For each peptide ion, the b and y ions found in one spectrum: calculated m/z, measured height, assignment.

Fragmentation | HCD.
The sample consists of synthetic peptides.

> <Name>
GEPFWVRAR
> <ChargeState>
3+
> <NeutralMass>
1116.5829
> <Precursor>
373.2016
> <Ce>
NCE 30
Product m/z, RelativeIntensity, Annotation
175.119, 7, y1
187.071, 14, b2
246.156, 3, y2
251.166, 2, y4++
344.206, 22, y5++
402.257, 2, y3
417.740, 64, y6++
466.267, 100, y7++
501.326, 3, y4
687.405, 8, y5
834.473, 5, y6

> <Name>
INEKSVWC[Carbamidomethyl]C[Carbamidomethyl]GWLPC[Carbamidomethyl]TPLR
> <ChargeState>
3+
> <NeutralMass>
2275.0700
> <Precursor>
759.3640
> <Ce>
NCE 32
Product m/z, RelativeIntensity, Annotation
175.119, 4, y1
228.134, 5, b2
243.140, 1, b4++
288.203, 1, y2
323.671, 1, y5++
357.177, 3, b3
372.197, 25, y6++
385.256, 6, y3
428.739, 3, y7++
429.229, 2, b7++
485.272, 1, b4
486.303, 6, y4
509.245, 1, b8++
572.304, 2, b5
589.260, 1, b9++
617.771, 1, b10++
646.334, 8, y5
671.372, 3, b6
710.810, 3, b11++
743.387, 100, y6
767.352, 2, b12++
856.471, 19, y7
857.452, 9, b7
960.458, 1, y15++
1017.482, 2, b8
1042.550, 4, y8
1082.000, 1, y17++
1099.572, 6, y9
1177.513, 1, b9
1234.534, 5, b10
1259.602, 3, y10
1419.633, 1, y11
1420.614, 2, b11
1533.698, 1, b12
1605.712, 1, y12

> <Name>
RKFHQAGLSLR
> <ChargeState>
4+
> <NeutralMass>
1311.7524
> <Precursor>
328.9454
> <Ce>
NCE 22
Product m/z, RelativeIntensity, Annotation
144.605, 1, y2++
175.119, 15, y1
188.121, 8, y3++
244.663, 1, y4++
256.814, 1, b6+++
275.821, 3, b7+++
285.169, 2, b4++
288.203, 24, y2
342.526, 2, b9+++
349.198, 5, b5++
375.235, 81, y3
384.717, 5, b6++
413.228, 100, b7++
469.770, 24, b8++
488.319, 5, y4
513.286, 2, b9++
545.341, 1, y5
569.331, 1, b4
697.389, 3, b5

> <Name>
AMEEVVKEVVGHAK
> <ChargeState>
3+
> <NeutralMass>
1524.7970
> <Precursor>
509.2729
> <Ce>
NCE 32
Product m/z, RelativeIntensity, Annotation
147.113, 13, y1
203.085, 17, b2
218.150, 6, y2
256.153, 3, y5++
332.127, 3, b3
355.209, 2, y3
370.208, 1, y7++
412.230, 14, y4
434.256, 6, y8++
461.170, 3, b4
483.790, 5, y9++
511.299, 17, y5
533.324, 9, y10++
560.238, 2, b5
597.846, 24, y11++
610.367, 7, y6
659.307, 3, b6
662.367, 100, y12++
727.887, 30, y13++
739.410, 16, y7
867.505, 12, y8
916.444, 5, b8
966.573, 7, y9

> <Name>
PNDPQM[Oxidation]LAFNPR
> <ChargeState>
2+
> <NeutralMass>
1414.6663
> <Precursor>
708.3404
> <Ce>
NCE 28
Product m/z, RelativeIntensity, Annotation
175.119, 5, y1
212.103, 44, b2
272.172, 48, y2
327.130, 100, b3
386.215, 31, y3
424.183, 4, b4
496.753, 3, y8++
533.283, 30, y4
545.279, 70, y9++
552.241, 8, b5
602.793, 36, y10++
604.320, 37, y5
659.814, 14, y11++
717.404, 20, y6
812.361, 13, b7
864.440, 12, y7
883.398, 13, b8
992.498, 7, y8
1030.466, 8, b9
1089.551, 58, y9
1144.509, 13, b10
1204.578, 27, y10
1318.621, 5, y11

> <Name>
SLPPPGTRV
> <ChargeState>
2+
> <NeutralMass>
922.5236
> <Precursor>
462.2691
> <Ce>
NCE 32
Product m/z, RelativeIntensity, Annotation
118.086, 1, y1
201.123, 6, b2
265.158, 17, y5++
298.176, 1, b3
313.685, 100, y6++
362.211, 92, y7++
375.235, 1, y3
432.257, 4, y4
529.309, 63, y5
626.362, 46, y6
723.415, 39, y7

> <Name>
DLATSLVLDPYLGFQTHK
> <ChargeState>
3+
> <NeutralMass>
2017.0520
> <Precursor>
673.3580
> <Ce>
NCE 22
Product m/z, RelativeIntensity, Annotation
147.113, 2, y1
229.118, 84, b2
300.155, 46, b3
385.219, 3, y3
401.203, 22, b4
415.730, 2, y7++
488.235, 4, b5
513.278, 2, y4
545.788, 21, y9++
601.319, 8, b6
603.301, 18, y10++
659.843, 41, y11++
660.346, 31, y5
700.388, 11, b7
709.377, 69, y12++
717.368, 10, y6
765.919, 41, y13++
809.435, 78, y14++
813.472, 2, b8
830.452, 4, y7
859.959, 93, y15++
895.478, 100, y16++
1090.568, 15, y9
1205.595, 6, y10
1318.679, 4, y11

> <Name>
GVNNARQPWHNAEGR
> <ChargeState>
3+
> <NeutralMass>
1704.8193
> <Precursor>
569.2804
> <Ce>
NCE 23
Product m/z, RelativeIntensity, Annotation
157.097, 15, b2
232.140, 29, y2
342.165, 29, y6++
370.694, 9, b7++
432.220, 9, y4
483.731, 20, y8++
512.260, 12, b9++
546.263, 43, y5
580.789, 58, b10++
625.810, 10, y10++
637.810, 10, b11++
661.329, 18, y11++
683.322, 46, y6
718.351, 30, y12++
737.850, 47, b13++
740.380, 15, b7
775.372, 100, y13++
1023.512, 16, b9

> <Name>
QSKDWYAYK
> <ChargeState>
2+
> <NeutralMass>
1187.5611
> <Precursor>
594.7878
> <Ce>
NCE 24
Product m/z, RelativeIntensity, Annotation
147.113, 100, y1
216.098, 24, b2
310.176, 82, y2
381.213, 45, y3
459.220, 27, b4
487.243, 45, y7++
530.759, 32, y8++
544.277, 52, y4
730.356, 86, y5
808.362, 10, b6
845.383, 79, y6
879.400, 15, b7
973.478, 73, y7
1042.463, 31, b8
1060.510, 23, y8

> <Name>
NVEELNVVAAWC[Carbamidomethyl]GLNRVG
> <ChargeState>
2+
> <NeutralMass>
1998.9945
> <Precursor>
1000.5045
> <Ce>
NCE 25
Product m/z, RelativeIntensity, Annotation
214.119, 29, b2
343.161, 13, b3
445.252, 15, y4
472.204, 34, b4
585.288, 18, b5
615.357, 20, y6
699.331, 14, b6
775.388, 32, y7
798.399, 40, b7
897.468, 15, b8
961.467, 63, y8
968.505, 14, b9
1032.504, 49, y9
1039.542, 9, b10
1103.542, 80, y10
1202.610, 100, y11
1301.678, 27, y12
1415.721, 37, y13
1528.805, 10, y14
1657.848, 9, y15
1786.891, 8, y16

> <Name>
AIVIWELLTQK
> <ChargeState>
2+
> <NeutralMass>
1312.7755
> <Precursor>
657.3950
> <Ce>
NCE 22
Product m/z, RelativeIntensity, Annotation
147.113, 22, y1
185.128, 57, b2
284.197, 96, b3
376.219, 55, y3
397.281, 44, b4
489.303, 19, y4
565.334, 25, y9++
731.430, 40, y6
825.487, 20, b7
917.509, 100, y7
938.571, 27, b8
1030.593, 63, y8
1129.662, 40, y9

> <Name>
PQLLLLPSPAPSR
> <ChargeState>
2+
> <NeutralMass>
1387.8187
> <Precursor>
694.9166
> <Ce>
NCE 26
Product m/z, RelativeIntensity, Annotation
175.119, 3, y1
226.119, 36, b2
339.203, 36, b3
359.204, 3, y3
430.241, 1, y4
452.287, 31, b4
527.294, 3, y5
565.371, 32, b5
614.326, 3, y6
646.390, 1, y12++
678.455, 30, b6
711.378, 100, y7
824.462, 30, y8
937.547, 20, y9
1050.631, 12, y10
1163.715, 13, y11

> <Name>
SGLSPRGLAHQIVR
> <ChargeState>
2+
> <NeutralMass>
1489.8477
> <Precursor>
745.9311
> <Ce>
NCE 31
Product m/z, RelativeIntensity, Annotation
175.119, 100, y1
258.145, 22, b3
345.177, 7, b4
488.770, 12, b10++
515.330, 6, y4
552.799, 65, b11++
573.846, 26, y10++
598.331, 12, b6
609.341, 41, b12++
617.362, 7, y11++
652.389, 24, y5
658.875, 21, b13++
893.532, 30, y8
976.532, 17, b10
1104.591, 8, b11
1217.675, 13, b12
1316.743, 32, b13

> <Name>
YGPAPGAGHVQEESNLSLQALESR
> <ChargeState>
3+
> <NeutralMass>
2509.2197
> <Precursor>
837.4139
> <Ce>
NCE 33
Product m/z, RelativeIntensity, Annotation
175.119, 13, y1
221.092, 15, b2
262.151, 40, y2
318.145, 56, b3
389.182, 25, b4
391.194, 19, y3
486.235, 3, b5
504.278, 26, y4
575.315, 47, y5
582.775, 2, b12++
614.293, 2, b7
690.813, 2, b14++
703.373, 55, y6
738.370, 3, y13++
747.834, 3, b15++
804.376, 4, b16++
808.374, 4, b9
816.457, 49, y7
903.489, 100, y8
907.442, 6, b10
920.463, 6, y16++
948.974, 3, y17++
984.493, 4, y18++
1003.982, 2, b20++
1013.003, 5, y19++
1016.573, 17, y9
1035.501, 4, b11
1061.530, 79, y20++
1097.048, 8, y21++
1130.616, 13, y10
1145.575, 4, y22++
1164.543, 2, b12
1217.648, 16, y11
1293.586, 2, b13
1346.691, 9, y12
1475.734, 10, y13
1603.792, 12, y14
1702.861, 7, y15